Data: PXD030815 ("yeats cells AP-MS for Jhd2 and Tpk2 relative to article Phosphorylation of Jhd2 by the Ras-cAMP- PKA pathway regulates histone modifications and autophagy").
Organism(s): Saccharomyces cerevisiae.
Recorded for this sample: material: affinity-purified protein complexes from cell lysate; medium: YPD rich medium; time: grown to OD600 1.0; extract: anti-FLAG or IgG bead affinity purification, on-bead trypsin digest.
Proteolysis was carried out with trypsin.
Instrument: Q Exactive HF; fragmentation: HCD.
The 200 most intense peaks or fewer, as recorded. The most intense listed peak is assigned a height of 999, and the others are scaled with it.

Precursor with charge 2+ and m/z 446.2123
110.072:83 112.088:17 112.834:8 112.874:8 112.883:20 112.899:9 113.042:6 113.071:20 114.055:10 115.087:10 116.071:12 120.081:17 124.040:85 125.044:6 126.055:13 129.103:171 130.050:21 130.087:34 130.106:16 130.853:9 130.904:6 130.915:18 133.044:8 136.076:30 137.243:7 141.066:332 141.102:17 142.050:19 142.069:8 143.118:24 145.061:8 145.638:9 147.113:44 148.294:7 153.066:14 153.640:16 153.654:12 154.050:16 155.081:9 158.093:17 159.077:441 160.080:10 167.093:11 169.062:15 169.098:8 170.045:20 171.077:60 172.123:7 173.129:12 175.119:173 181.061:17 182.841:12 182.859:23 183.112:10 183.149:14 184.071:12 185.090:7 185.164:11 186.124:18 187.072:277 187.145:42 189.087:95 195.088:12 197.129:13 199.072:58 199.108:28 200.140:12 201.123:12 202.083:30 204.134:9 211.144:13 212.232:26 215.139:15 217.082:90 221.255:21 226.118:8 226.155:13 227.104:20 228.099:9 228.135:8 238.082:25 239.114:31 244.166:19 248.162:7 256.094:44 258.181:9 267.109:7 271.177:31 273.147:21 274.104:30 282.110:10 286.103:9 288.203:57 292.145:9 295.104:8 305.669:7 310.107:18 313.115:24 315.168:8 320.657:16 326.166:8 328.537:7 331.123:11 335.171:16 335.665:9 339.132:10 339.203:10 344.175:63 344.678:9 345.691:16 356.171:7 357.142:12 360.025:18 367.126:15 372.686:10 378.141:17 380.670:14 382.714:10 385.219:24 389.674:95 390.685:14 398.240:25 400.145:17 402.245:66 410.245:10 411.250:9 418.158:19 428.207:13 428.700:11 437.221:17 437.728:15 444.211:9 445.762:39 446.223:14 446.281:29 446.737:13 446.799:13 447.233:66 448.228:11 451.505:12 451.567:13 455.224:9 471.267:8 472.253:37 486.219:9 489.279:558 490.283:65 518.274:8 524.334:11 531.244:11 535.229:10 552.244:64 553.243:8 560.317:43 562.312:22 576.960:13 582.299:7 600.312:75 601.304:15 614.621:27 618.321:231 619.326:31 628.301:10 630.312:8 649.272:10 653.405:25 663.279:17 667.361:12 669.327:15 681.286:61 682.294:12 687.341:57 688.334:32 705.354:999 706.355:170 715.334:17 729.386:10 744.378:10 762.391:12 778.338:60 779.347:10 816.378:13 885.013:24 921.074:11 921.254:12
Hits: {"GESESNLR": "about even", "GESESNIR": "about even"}
Observed mass: 890.410 Da
Annotated peaks (first sequence): 175.119 = y1 | 288.203 = y2 | 402.245 = y3 | 489.279 = y4 | 618.321 = y5 | 705.354 = y6 | 187.072 = b2 | 274.104 = b3 | 158.093 = y1-NH3 | 271.177 = y2-NH3 | 385.219 = y3-NH3 | 471.267 = y4-H2O | 472.253 = y4-NH3 | 600.312 = y5-H2O | 687.341 = y6-H2O | 688.334 = y6-NH3 | 344.175 = y6-H2O²⁺ | 816.378 = y7-H2O | 169.062 = b2-H2O | 256.094 = b3-H2O | 159.077 = a2 | 184.071 = int. SN-H2O | 189.087 = int. ES-CO | 199.072 = int. ES-H2O | 200.140 = int. NL-CO | 202.083 = int. SN | 217.082 = int. ES | 228.135 = int. NL | 313.115 = int. ESN-H2O | 315.168 = int. SNL | 331.123 = int. ESN | 418.158 = int. SESN | 444.211 = int. ESNL | 112.088 = imm. R-NH3 | 160.080 = a2 M+1 | 344.678 = y6-H2O²⁺ M+1 | 490.283 = y4 M+1 | 619.326 = y5 M+1 | 706.355 = y6 M+1